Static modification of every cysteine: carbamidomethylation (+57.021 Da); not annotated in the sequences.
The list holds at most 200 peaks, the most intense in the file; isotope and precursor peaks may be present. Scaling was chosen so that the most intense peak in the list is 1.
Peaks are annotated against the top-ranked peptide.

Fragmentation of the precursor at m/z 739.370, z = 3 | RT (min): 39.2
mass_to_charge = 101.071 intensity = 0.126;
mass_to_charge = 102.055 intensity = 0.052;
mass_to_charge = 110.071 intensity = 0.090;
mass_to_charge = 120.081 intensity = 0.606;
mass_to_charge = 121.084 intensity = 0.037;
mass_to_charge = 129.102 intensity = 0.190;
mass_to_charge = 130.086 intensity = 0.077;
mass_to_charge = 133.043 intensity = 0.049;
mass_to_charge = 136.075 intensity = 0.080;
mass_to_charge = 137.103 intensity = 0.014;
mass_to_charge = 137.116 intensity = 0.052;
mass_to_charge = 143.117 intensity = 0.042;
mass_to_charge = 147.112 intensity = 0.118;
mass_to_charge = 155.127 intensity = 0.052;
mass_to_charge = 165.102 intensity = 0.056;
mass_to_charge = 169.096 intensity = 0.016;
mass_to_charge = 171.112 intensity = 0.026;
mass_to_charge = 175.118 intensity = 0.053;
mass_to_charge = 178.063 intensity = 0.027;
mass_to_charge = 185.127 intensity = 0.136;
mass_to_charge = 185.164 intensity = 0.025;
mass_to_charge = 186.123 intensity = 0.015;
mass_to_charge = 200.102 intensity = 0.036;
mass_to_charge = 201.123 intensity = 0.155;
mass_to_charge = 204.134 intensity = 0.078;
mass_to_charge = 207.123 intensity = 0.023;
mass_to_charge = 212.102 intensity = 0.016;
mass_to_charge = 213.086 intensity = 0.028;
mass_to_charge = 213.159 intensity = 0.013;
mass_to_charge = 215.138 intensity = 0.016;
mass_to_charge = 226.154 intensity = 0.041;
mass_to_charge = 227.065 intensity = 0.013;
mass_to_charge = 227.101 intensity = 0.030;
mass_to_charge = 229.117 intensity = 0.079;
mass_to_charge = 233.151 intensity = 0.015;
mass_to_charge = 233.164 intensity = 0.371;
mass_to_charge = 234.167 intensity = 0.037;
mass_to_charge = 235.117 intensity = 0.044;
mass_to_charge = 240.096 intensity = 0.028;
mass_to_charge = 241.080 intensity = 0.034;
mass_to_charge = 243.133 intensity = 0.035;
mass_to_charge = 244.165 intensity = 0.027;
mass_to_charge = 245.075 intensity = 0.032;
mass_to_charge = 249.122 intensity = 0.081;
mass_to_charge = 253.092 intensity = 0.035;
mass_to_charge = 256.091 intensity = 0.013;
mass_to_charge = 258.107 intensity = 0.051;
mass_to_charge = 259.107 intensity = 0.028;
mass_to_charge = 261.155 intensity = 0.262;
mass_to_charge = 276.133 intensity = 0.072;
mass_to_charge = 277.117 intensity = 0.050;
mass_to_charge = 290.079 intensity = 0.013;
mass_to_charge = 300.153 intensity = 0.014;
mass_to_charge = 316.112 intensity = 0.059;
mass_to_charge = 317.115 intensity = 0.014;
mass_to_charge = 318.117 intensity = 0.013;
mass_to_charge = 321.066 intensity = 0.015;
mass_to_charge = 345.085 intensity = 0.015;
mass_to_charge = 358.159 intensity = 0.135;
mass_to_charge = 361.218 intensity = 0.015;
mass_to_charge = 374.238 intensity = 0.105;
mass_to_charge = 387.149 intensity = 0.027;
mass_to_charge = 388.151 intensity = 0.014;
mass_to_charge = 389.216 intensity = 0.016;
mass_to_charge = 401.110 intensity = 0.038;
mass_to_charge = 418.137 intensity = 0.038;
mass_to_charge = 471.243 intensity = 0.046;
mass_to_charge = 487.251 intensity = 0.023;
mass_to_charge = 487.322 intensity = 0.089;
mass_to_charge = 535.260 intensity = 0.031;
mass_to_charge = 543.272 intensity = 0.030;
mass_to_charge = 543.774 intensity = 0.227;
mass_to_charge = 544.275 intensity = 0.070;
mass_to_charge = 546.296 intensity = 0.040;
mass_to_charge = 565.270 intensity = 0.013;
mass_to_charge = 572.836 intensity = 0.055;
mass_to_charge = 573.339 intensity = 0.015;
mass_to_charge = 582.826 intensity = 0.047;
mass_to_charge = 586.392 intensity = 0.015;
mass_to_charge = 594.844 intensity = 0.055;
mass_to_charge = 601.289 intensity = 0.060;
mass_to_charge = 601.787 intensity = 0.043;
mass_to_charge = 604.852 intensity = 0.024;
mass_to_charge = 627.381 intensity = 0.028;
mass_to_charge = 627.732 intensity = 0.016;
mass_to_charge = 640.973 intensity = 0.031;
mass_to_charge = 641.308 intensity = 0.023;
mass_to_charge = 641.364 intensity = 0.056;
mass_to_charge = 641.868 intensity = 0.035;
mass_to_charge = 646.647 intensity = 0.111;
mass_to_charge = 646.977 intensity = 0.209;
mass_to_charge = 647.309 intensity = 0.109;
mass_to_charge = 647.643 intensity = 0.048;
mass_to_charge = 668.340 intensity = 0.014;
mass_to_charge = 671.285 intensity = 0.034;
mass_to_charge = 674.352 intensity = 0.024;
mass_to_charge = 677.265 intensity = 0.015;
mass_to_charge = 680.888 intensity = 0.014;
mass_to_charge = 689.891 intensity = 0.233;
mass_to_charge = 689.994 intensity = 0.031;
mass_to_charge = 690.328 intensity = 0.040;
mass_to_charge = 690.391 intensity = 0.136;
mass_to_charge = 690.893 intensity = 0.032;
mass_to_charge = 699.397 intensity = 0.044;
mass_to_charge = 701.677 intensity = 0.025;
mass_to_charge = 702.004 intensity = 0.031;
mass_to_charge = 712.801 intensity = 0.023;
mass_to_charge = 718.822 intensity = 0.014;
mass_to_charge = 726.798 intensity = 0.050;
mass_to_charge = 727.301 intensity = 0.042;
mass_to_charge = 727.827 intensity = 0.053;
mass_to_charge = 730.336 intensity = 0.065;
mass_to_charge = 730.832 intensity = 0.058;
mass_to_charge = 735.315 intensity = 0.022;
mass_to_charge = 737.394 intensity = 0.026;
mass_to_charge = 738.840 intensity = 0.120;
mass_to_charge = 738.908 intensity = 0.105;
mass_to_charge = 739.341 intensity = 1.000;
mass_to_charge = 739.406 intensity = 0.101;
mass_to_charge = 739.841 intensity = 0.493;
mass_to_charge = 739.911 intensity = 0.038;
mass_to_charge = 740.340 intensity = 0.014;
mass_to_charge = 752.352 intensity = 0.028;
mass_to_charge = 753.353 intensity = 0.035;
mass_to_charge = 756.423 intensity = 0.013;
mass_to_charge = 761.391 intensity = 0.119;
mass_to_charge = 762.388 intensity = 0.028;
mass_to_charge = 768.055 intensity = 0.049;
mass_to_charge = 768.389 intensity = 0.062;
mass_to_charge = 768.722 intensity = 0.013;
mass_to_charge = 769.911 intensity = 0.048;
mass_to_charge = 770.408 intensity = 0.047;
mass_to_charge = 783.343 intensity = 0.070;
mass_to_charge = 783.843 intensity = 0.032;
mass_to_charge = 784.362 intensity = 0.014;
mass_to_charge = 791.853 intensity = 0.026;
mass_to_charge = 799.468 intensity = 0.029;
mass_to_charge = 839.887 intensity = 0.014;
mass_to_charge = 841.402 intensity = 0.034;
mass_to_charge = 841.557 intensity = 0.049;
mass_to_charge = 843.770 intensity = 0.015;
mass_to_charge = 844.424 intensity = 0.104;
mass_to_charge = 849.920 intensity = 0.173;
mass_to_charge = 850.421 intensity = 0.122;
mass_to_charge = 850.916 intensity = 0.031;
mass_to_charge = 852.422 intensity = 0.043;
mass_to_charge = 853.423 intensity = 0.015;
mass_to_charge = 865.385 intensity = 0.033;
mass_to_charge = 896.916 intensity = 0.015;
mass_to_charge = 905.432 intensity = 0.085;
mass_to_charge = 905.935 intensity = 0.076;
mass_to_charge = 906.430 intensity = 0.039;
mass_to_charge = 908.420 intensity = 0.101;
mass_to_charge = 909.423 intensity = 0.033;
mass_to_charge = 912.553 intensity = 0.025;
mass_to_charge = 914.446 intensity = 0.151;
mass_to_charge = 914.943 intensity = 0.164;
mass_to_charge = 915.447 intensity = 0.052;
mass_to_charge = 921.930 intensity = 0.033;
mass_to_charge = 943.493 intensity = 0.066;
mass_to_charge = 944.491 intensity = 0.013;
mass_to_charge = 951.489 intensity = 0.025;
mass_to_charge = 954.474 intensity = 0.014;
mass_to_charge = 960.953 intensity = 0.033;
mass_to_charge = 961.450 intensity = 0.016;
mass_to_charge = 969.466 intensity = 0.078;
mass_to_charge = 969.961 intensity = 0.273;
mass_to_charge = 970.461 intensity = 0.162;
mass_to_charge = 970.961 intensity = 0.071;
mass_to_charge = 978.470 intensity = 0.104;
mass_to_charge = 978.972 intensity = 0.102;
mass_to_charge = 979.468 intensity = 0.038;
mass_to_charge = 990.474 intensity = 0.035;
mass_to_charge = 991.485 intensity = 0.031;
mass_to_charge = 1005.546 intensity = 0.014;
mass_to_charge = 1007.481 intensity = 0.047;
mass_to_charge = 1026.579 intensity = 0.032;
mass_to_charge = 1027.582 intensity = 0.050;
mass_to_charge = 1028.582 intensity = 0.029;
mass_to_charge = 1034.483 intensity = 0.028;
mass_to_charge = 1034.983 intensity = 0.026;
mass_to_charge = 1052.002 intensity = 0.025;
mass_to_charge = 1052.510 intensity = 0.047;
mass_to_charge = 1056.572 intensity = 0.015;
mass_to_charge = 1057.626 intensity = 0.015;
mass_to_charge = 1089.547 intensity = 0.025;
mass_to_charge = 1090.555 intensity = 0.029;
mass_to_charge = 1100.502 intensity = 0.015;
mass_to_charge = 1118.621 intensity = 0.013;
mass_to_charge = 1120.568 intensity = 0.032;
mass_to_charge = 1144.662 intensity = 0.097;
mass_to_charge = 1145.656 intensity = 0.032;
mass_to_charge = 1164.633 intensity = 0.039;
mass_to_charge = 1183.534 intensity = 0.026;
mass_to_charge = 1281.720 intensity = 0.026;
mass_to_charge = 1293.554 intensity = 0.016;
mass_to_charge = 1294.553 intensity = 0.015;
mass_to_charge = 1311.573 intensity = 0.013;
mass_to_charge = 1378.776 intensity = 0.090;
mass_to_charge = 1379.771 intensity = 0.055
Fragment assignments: 147.112 y1 +K; 204.134 y2 +G; 374.238 y4 +IG; 487.322 y5 +L; 244.165 y5^2+; 586.392 y6 +V; 841.557 y8 +RV; 1057.626 y10 +TD; 1144.662 y11 +S; 572.836 y11^2+; 1281.720 y12 +H; 641.364 y12^2+; 1378.776 y13 +P; 689.891 y13^2+; 769.911 y14^2+ +C; 849.920 y15^2+ +C; 914.446 y16^2+ +E; 1052.002 y18^2+ +FQ; 701.677 y18^3+; 261.155 b2 +LF; 389.216 b3 +Q; 865.385 b14^2+; 921.930 b15^2+ +L; 978.470 b16^2+ +I; 129.102 y1-18; 130.086 y1-17; 186.123 y2-18; 680.888 y13-18^2+; 761.391 y14-17^2+; 841.402 y15-17^2+; 905.432 y16-18^2+; 969.466 b16-18^2+; 969.961 b16-17^2+; 233.164 a2; 361.218 a3; 143.117 IG-28 internal; 171.112 IG internal; 185.164 VL-28 internal; 207.123 PH-28 internal; 213.159 VL internal; 235.117 PH internal; 240.096 QE-18 internal; 258.107 QE internal; 276.133 FQ internal; 290.079 EC internal; 321.066 CC internal; 418.137 QEC internal; 101.071 Imm-Q; 102.055 Imm-E; 110.071 Imm-H; 120.081 Imm-F; 133.043 Imm-C(cam); 121.084 Imm-F isotope; 234.167 a2 isotope; 573.339 y11^2+ isotope; 641.868 y12^2+ isotope; 690.391 y13^2+ isotope; 690.893 y13^2+ 2nd isotope; 770.408 y14^2+ isotope; 850.421 y15^2+ isotope; 850.916 y15^2+ 2nd isotope; 905.935 y16-18^2+ isotope; 906.430 y16-18^2+ 2nd isotope; 914.943 y16^2+ isotope; 915.447 y16^2+ 2nd isotope; 970.461 b16-17^2+ isotope; 970.961 b16-17^2+ 2nd isotope; 978.972 b16^2+ isotope; 979.468 b16^2+ 2nd isotope; 1052.510 y18^2+ isotope; 1145.656 y11 isotope; 1379.771 y13 isotope
Rank 1: LFQECCPHSTDRVVLIGGK [99%]
Formula: C95H154N28O29S2 | Protein match: Heterogeneous nuclear ribonucleoprotein K (HNRNPK, P61978) | Protein positions: 180-198 | Species: Homo sapiens | Precursor neutral mass: 2215.088 Da | Residues whose order the peaks leave open: T10-D11, R12-V13

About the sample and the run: The sample is from Homo sapiens. The sample: strain: HEK293; material: cells; extract: total proteome; method: SILAC labelling; fraction: 05. Enzyme: trypsin. Ion dissociation was performed by HCD.